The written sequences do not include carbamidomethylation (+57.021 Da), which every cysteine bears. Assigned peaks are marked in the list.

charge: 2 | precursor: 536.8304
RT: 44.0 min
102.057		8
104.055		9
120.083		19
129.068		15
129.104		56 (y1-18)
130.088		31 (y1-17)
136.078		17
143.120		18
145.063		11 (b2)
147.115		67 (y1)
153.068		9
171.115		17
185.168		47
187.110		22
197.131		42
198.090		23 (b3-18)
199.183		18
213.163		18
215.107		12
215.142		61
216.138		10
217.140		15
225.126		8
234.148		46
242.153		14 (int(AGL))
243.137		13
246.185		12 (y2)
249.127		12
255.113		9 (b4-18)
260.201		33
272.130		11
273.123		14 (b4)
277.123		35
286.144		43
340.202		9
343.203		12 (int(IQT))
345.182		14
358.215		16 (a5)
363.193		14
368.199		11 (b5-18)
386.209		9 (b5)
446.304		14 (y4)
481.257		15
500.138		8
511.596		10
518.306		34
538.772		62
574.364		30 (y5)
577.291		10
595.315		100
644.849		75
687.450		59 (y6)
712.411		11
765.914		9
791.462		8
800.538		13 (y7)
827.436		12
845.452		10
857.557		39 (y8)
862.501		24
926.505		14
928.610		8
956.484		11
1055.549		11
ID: GSAGLIQTVVK (0.99)
PTMs: none
Chemical formula: C47H85N13O15
Calculated monoisotopic mass: 1071.6288 Da
Error: +16.2 ppm
Matched intensity: 30%
Backbone bonds with an ion: 8 of 10
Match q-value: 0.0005

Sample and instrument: Conditions of this sample: material: bacterial cells; medium: meat simulation medium; time: exponential growth phase. Enzyme: trypsin. The instrument in this experiment was Q Exactive HF-X; ions were fragmented by HCD.